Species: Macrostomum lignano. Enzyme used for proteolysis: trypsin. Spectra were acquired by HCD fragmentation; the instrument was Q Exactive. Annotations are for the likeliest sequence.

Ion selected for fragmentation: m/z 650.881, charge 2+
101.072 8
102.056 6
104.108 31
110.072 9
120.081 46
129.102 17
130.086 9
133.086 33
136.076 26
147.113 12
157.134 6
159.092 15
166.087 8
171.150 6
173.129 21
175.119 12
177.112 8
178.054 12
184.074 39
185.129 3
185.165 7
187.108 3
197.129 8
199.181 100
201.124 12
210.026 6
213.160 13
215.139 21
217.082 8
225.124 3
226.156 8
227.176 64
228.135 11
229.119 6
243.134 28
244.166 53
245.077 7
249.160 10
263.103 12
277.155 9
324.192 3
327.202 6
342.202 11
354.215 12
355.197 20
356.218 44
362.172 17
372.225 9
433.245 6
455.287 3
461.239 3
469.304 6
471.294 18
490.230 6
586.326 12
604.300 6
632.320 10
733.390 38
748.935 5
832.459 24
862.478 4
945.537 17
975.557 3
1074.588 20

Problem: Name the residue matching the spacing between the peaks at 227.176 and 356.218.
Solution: For a gap of 129.042, the match is glutamate (E), with residue mass 129.043.

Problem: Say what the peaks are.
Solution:
| m/z | ion |
|---|---|
| 147.113 | y1 |
| 244.166 | y2 |
| 372.225 | y3 |
| 471.294 | y4 |
| 586.326 | y5 |
| 733.390 | y6 |
| 832.459 | y7 |
| 945.537 | y8 |
| 1074.588 | y9 |
| 227.176 | b2 |
| 356.218 | b3 |
| 469.304 | b4 |
| 129.102 | y1-H2O |
| 130.086 | y1-NH3 |
| 226.156 | y2-H2O |
| 354.215 | y3-H2O |
| 355.197 | y3-NH3 |
| 199.181 | a2 |
| 185.165 | internal LV-CO |
| 213.160 | internal LV |
| 215.139 | internal LE-CO |
| 225.124 | internal LE-H2O |
| 228.135 | internal VQ |
| 243.134 | internal LE |
| 263.103 | internal FD |
| 324.192 | internal ELV-H2O |
| 342.202 | internal ELV |
| 362.172 | internal VFD |
| 455.287 | internal LELV |
| 461.239 | internal VFDV |
| 490.230 | internal FDVQ |
| 101.072 | immonium Q |
| 102.056 | immonium E |
| 120.081 | immonium F |

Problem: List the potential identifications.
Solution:
#1 LLELVFDVQPK - near certain, 99%